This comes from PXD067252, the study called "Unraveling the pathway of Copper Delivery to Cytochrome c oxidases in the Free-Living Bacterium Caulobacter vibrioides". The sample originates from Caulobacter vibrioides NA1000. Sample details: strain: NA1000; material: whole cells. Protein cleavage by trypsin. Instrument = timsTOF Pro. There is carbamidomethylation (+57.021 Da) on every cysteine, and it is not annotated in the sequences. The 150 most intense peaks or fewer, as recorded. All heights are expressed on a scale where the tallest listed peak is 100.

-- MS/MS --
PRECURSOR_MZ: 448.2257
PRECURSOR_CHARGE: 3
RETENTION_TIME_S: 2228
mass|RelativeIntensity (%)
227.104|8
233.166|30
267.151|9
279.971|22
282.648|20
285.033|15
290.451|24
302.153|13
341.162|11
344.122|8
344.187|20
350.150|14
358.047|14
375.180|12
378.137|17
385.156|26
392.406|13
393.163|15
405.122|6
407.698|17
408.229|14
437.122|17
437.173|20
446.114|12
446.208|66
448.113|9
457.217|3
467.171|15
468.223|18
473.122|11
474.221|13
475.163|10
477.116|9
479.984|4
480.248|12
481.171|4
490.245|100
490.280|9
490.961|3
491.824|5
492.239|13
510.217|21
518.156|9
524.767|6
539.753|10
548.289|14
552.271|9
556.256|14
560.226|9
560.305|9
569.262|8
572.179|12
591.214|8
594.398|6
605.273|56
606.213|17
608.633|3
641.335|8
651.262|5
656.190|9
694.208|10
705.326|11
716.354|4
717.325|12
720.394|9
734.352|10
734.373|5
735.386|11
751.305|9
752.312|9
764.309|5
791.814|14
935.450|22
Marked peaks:
267.151  a2
375.180  y3-H2O
408.229  b3
446.208  int(AMKD)
468.223  y8^2
490.245  y4
524.767  y9^2
605.273  y5
720.394  b6-H2O
935.450  y8
Rank 1: FFIAMKDPMSR
Reliability: highly likely, 90%
Runners-up: none found
Mods: none | Calculated monoisotopic mass: 1341.6573 Da | Precursor error: -1.5 ppm | Explained intensity: 30% | Bonds covered: 4 of 10 | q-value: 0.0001 | Protein: Lipoprotein (CCNA_01373, A0A0H3C750) | Residues: 196-206 | Taxon: Caulobacter vibrioides | Neutral mass: 1341.655 Da | Stretches of unproven order: A4-K6, P8-R11